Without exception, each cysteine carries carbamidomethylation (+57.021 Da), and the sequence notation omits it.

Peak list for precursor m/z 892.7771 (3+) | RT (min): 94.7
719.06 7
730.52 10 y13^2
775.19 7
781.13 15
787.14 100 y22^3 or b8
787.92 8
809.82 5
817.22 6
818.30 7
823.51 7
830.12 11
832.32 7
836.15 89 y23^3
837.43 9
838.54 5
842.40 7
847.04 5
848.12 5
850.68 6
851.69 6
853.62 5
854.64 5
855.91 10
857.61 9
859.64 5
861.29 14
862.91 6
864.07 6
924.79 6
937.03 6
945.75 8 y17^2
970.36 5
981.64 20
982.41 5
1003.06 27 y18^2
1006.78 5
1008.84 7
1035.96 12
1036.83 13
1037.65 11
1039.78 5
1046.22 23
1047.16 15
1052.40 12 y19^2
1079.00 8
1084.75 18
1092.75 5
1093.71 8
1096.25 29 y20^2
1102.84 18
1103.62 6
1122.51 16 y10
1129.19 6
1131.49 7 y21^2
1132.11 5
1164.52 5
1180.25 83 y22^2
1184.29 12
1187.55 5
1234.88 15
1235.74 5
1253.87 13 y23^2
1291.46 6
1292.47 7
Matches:
1) GLFPASVDLTTDLHSMGQFIQDGAR - 0.99
Chemical formula: C117H182N32O38S
Calculated mass: 2675.3014 Da
Mass error: +3.0 ppm
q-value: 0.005
Observed mass: 2675.309 Da
Order not shown by the fragments: G1-L2, L9-D12, L13-S15, M16-R25

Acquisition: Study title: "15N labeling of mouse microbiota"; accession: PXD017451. Sample details: organism: Mus musculus gut microbiota; material: stool; treatment: 15N-labelled diet; mixture: labelled sample plus unlabelled day 0 reference. The peptides result from digestion with trypsin. Data were collected with CID fragmentation on LTQ Orbitrap Elite. Expect fragment mass errors of up to 0.5 m/z.